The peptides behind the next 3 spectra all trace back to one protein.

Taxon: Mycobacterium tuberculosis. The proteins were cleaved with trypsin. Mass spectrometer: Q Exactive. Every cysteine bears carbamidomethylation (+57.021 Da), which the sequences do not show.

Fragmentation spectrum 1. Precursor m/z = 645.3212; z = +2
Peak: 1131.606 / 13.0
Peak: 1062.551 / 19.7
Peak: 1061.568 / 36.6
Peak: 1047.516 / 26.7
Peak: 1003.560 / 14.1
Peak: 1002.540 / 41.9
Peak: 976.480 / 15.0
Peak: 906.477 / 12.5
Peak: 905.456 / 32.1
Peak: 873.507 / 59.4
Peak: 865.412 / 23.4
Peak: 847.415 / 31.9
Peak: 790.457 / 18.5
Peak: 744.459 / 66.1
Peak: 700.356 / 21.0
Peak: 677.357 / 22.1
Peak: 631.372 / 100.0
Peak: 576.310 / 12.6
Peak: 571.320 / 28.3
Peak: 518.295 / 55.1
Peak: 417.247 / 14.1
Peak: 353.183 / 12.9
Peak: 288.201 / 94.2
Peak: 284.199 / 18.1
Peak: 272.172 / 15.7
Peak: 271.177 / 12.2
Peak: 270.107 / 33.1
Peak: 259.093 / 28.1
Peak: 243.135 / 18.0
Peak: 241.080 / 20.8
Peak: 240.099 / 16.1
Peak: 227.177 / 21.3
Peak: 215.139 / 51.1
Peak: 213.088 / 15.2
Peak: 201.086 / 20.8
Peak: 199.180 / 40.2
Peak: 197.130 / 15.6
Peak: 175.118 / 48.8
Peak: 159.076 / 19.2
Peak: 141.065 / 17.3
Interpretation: ELAEFEGELPR (99%)
Peak labels: 175.118 y1; 215.139 a2; 243.135 b2; 272.172 y2; 571.320 y5; 700.356 y6; 847.415 y7; 976.480 y8; 1047.516 y9
Likely interfering peptide: ASEEEILTEIR (2+), giving 159.076 b2; 288.201 y2; 417.247 y3; 518.295 y4; 744.459 y6; 873.507 y7

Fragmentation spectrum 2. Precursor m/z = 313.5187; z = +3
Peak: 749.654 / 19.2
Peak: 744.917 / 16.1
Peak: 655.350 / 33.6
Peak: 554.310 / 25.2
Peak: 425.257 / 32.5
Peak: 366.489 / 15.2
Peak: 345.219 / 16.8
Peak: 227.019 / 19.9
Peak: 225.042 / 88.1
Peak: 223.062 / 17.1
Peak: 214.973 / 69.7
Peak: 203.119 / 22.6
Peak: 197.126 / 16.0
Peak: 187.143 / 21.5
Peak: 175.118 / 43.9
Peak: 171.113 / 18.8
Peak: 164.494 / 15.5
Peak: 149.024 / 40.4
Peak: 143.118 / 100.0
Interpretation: GLLTELHR (99%)
Peak labels: 143.118 a2; 171.113 b2; 175.118 y1; 425.257 y3; 554.310 y4; 655.350 y5

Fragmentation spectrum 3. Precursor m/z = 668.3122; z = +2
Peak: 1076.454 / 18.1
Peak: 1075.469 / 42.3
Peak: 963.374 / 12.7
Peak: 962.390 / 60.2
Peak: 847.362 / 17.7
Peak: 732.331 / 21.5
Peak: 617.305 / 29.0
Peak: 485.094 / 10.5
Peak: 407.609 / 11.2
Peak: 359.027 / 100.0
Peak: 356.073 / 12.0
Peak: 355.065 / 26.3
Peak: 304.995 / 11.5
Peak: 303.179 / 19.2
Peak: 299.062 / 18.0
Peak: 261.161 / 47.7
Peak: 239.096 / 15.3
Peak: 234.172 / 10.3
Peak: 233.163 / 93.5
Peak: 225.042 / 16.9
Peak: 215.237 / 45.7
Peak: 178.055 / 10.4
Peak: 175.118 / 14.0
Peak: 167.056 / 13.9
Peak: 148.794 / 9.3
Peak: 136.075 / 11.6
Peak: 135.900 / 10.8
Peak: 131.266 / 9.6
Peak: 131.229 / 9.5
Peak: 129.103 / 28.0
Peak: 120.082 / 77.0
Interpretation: LFIDDDGQEQR (99%)
Peak labels: 120.082 immonium F; 175.118 y1; 233.163 a2; 261.161 b2; 303.179 y2; 617.305 y5; 732.331 y6; 847.362 y7; 962.390 y8; 1075.469 y9

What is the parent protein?
Mycocerosate synthase (mas, A0ABD4Q2W2).